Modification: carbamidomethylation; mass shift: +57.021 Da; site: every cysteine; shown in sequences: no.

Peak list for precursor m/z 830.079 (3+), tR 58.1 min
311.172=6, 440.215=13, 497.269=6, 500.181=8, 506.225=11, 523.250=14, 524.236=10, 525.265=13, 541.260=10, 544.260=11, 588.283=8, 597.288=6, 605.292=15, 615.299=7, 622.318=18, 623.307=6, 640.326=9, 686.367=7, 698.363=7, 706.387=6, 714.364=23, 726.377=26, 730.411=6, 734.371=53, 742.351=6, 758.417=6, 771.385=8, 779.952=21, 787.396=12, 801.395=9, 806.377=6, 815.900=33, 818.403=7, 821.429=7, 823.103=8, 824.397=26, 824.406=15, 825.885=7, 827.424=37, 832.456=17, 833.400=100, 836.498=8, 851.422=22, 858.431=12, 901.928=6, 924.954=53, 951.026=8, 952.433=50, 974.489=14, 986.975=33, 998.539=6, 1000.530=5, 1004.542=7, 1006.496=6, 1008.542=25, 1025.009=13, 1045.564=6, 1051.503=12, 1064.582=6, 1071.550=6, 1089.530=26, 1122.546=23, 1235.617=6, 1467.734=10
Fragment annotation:
1467.73	y14
734.37	y14^2
815.90	y15^2
851.42	y16^2
924.95	y17^2
974.49	y18^2
1025.01	y19^2
1089.53	y20^2
311.17	b3
440.22	b4
541.26	b5
640.33	b6
787.40	b7
858.43	b8
523.25	b5-H2O
524.24	b5-NH3
622.32	b6-H2O
623.31	b6-NH3
824.41	p-NH3^3
Match: [+26.0157]-QGVETVFAYPGGASMEIHQALTR (0.35)
Measured neutral mass: 2487.215 Da

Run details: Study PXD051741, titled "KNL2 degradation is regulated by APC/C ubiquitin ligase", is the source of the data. The sample was prepared from Arabidopsis thaliana. Recorded for this sample: extract: IgG bead affinity purification, in-gel tryptic digest. Enzymatic digestion was performed using trypsin. Spectrometer: maXis.